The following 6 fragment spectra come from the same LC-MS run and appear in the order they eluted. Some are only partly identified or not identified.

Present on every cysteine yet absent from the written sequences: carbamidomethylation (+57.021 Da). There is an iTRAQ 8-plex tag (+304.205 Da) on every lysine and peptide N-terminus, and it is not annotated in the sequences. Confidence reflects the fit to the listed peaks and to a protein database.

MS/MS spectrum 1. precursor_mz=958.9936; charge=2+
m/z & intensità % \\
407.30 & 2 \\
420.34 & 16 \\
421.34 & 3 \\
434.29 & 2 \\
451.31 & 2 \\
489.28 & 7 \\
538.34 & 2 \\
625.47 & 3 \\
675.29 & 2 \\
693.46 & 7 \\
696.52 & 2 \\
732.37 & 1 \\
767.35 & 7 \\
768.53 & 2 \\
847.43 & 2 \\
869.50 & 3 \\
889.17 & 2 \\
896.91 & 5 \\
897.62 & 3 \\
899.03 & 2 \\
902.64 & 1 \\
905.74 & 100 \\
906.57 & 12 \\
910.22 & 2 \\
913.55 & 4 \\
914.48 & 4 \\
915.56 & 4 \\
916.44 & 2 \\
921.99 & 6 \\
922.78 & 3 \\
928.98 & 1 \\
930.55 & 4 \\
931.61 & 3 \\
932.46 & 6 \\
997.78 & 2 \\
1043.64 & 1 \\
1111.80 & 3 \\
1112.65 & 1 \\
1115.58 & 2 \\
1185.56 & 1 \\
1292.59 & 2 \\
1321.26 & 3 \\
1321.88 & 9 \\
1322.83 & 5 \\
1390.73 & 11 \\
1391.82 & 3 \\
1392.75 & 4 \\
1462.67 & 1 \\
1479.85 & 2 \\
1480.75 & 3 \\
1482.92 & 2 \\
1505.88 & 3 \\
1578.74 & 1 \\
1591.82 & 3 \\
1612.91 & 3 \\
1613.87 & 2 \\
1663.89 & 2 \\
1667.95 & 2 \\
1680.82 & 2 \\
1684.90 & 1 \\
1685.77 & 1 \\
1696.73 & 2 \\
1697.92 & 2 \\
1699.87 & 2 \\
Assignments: 420.34: b1, 421.34: b1 iso1, 451.31: y1, 538.34: y2, 625.47: y3, 693.46: b3, 696.52: y4, 997.78: y7, 1111.80: y8, 1112.65: y8 iso1, 1292.59: b9, 1479.85: y11-H2O, 1480.75: y11-NH3
Peptide matches:
1. DCP(ox)LNTEAASSK (prob. 0.40)

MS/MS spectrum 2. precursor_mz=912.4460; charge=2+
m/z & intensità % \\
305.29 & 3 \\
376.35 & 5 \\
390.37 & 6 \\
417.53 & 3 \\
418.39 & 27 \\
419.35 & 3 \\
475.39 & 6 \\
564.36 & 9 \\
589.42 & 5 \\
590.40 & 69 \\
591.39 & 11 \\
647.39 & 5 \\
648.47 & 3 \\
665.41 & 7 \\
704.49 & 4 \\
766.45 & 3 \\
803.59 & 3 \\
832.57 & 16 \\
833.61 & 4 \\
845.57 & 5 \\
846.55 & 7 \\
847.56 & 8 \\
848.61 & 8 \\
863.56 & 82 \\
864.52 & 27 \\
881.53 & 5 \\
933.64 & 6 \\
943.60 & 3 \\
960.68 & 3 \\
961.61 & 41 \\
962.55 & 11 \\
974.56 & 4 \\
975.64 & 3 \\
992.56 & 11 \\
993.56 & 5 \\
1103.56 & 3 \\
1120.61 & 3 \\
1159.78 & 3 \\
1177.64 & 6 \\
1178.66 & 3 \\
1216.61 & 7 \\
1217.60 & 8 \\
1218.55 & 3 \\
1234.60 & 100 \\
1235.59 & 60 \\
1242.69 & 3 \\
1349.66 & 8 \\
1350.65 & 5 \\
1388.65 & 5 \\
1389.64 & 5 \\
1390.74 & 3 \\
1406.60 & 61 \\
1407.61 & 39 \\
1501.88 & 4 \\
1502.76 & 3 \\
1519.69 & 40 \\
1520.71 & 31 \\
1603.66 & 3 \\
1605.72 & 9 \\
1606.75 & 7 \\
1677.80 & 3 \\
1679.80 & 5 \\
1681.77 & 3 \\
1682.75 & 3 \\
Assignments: 376.35: y2-NH3, 390.37: a1, 418.39: b1, 419.35: b1 iso1, 475.39: b2, 564.36: y4, 589.42: y10^2, 590.40: b3, 591.39: b3 iso1, 665.41: y5, 704.49: b5, 766.45: y6, 832.57: b6, 833.61: b6 iso1, 845.57: y7-H2O, 846.55: y7-NH3, 863.56: y7, 864.52: y7 iso1, 933.64: a7, 943.60: b7-H2O, 961.61: b7, 962.55: b7 iso1, 974.56: y8-H2O, 975.64: y8-H2O iso1, 992.56: y8, 993.56: y8 iso1, 1103.56: y9-NH3, 1120.61: y9, 1159.78: b9, 1177.64: y10, 1178.66: y10 iso1, 1216.61: y11-H2O, 1217.60: y11-NH3, 1218.55: y11-NH3 iso1, 1234.60: y11, 1235.59: y11 iso1, 1242.69: b10-H2O, 1349.66: y12, 1350.65: y12 iso1, 1388.65: y13-H2O, 1406.60: y13, 1407.61: y13 iso1
Peptide matches:
1. IGDGGQEPTTGNW(diox)R (prob. 0.85)
Modifications: dioxidation on W13
Explained intensity: 81%
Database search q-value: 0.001
Protein: Dynamin-1-like protein (Dnm1l, O35303)

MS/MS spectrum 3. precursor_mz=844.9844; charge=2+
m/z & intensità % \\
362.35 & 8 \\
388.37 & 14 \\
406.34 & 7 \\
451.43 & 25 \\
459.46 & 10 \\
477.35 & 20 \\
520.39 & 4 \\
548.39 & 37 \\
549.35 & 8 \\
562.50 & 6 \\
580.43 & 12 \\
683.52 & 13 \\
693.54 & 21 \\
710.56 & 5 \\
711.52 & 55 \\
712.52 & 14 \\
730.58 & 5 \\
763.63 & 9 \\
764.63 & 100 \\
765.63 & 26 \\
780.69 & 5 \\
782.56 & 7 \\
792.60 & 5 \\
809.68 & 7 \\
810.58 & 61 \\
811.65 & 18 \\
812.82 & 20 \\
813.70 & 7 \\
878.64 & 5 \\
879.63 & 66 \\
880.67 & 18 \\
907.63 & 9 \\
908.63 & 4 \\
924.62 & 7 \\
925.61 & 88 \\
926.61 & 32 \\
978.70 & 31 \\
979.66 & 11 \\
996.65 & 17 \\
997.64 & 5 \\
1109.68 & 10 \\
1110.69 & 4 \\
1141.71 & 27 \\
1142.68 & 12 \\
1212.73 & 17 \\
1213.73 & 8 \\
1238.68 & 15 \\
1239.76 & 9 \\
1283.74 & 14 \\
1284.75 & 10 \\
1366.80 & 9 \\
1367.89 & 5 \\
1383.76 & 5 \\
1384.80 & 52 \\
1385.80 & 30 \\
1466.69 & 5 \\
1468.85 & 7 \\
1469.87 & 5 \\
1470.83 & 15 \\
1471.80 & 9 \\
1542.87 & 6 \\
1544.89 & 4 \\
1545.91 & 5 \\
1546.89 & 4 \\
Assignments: 406.34: b1, 451.43: y1, 459.46: b2-H2O, 477.35: b2, 520.39: a3, 548.39: b3, 549.35: b3 iso1, 562.50: y2-H2O, 580.43: y2, 683.52: a4, 693.54: y3 or b4-H2O, 711.52: b4, 712.52: b4 iso1, 764.63: y4, 765.63: y4 iso1, 782.56: a5, 792.60: b5-H2O, 810.58: b5, 811.65: b5 iso1, 879.63: y5, 880.67: y5 iso1, 907.63: b6-H2O, 925.61: b6, 926.61: b6 iso1, 978.70: y6, 979.66: y6 iso1, 996.65: b7, 997.64: b7 iso1, 1109.68: b8, 1110.69: b8 iso1, 1141.71: y7, 1142.68: y7 iso1, 1212.73: y8, 1213.73: y8 iso1, 1238.68: b9, 1239.76: b9 iso1, 1283.74: y9, 1284.75: y9 iso1
Peptide matches:
1. TAAYVN(deam)AIEK (prob. 0.98)
Modifications: deamidation on N6
Explained intensity: 77%
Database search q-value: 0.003

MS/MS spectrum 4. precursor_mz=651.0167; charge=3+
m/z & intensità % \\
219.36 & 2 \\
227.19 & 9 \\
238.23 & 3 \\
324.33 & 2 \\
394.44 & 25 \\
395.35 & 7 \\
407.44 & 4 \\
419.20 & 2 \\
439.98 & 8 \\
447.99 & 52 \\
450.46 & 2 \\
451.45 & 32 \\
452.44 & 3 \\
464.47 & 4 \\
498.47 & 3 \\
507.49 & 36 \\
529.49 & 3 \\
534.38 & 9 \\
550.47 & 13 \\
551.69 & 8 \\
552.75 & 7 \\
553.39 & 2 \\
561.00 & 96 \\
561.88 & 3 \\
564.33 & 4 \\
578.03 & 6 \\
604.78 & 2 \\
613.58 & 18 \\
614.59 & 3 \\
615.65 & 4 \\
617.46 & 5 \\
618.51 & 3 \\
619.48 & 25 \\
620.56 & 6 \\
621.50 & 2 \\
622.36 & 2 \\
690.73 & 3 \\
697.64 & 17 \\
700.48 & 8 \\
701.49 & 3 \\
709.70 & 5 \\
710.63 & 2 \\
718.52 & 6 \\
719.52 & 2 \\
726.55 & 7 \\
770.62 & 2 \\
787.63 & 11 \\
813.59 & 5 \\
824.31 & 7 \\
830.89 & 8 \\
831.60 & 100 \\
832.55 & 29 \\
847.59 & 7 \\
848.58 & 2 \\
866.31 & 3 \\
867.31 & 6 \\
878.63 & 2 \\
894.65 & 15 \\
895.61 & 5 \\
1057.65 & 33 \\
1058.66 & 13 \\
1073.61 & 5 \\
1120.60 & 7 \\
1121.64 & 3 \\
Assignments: 447.99: y5^2, 451.45: y1, 452.44: y1 iso1, 529.49: b7^2, 534.38: b2, 550.47: y2, 561.00: y7^2, 617.46: y8^2, 700.48: b4-H2O or y10-H2O^2, 709.70: y10^2, 718.52: b4, 719.52: b4 iso1, 813.59: b5-H2O, 831.60: b5, 832.55: b5 iso1, 894.65: y5, 895.61: y5 iso1, 1057.65: b7, 1058.66: b7 iso1, 1120.60: y7, 1121.64: y7 iso1
Peptide matches:
1. NDPSLPEP(ox)ACVK (prob. 0.70)

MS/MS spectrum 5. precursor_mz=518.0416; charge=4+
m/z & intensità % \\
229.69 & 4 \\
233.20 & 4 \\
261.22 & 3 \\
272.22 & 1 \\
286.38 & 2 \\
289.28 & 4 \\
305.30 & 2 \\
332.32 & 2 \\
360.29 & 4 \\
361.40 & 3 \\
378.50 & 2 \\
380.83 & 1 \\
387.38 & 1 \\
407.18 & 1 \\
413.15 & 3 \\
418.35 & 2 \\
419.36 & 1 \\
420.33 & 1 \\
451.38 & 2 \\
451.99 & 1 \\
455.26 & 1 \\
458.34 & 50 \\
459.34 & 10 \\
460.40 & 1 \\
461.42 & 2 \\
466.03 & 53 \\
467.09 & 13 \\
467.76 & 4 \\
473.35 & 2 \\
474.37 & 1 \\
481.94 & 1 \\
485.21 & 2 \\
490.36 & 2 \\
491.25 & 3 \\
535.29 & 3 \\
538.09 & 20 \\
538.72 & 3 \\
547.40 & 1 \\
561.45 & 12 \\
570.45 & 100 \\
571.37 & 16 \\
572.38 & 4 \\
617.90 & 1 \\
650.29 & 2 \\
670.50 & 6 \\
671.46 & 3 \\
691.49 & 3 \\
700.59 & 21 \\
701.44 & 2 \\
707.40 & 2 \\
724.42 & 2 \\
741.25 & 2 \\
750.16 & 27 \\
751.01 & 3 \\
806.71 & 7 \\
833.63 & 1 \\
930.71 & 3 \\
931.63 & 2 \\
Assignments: 229.69: y4^2, 286.38: y5^2, 458.34: y4, 459.34: y4 iso1, 466.03: y8^2, 535.29: b2, 561.45: b5-H2O^2, 570.45: b5^2, 571.37: y5, 572.38: y5 iso1, 670.50: y6, 671.46: y6 iso1, 691.49: b7-H2O^2, 700.59: b7^2, 750.16: b8^2, 806.71: b9^2, 930.71: y8, 931.63: y8 iso1
Peptide matches:
1. DDN(deam)GKPYVLPSVR (prob. 0.98)
Modifications: deamidation on N3
Explained intensity: 75%
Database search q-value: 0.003

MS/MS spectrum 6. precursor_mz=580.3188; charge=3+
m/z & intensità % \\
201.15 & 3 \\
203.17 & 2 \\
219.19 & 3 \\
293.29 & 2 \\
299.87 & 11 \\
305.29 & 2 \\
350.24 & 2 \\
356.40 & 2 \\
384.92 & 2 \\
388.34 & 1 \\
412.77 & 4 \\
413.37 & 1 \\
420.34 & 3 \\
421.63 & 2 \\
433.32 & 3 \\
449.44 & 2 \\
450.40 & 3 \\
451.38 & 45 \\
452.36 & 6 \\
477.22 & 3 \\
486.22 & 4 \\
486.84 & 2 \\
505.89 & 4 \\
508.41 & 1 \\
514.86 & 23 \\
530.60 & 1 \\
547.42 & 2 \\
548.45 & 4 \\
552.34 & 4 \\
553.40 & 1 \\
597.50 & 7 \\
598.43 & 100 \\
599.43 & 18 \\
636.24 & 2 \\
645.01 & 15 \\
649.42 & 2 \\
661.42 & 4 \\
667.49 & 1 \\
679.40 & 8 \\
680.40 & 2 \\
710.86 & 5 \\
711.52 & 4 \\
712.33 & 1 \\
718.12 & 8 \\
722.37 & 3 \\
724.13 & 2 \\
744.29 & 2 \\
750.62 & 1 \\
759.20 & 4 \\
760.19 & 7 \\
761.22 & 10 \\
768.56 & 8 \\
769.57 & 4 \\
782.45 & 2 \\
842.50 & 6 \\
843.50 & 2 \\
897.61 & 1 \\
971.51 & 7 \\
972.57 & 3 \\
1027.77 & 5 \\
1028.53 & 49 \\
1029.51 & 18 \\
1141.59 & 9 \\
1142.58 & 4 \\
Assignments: 299.87: y2^2, 412.77: b5-H2O^2, 420.34: b1, 433.32: y1-H2O, 451.38: y1, 452.36: y1 iso1, 486.22: b6^2, 505.89: b7-H2O^2, 514.86: b7^2, 598.43: y2, 599.43: y2 iso1, 645.01: b9^2, 661.42: b4-H2O, 679.40: b4, 680.40: b4 iso1, 711.52: y3, 712.33: y3 iso1, 768.56: y4, 769.57: y4 iso1, 842.50: b5, 843.50: b5 iso1, 897.61: y5, 971.51: b6, 972.57: b6 iso1, 1028.53: b7, 1029.51: b7 iso1, 1141.59: b8, 1142.58: b8 iso1
Peptide matches:
1. N(deam)GTTYEGIFK (prob. 0.99)
Modifications: deamidation on N1
Explained intensity: 78%
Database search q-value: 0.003

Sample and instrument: Sample: Rattus rattus. Sample conditions: material: INS-1E insulinoma cells; strain: INS-1E. The peptides result from digestion with trypsin. Recorded with CID fragmentation (instrument: LTQ Orbitrap Velos). Fragments were measured at unit resolution, so match them within 0.5 m/z.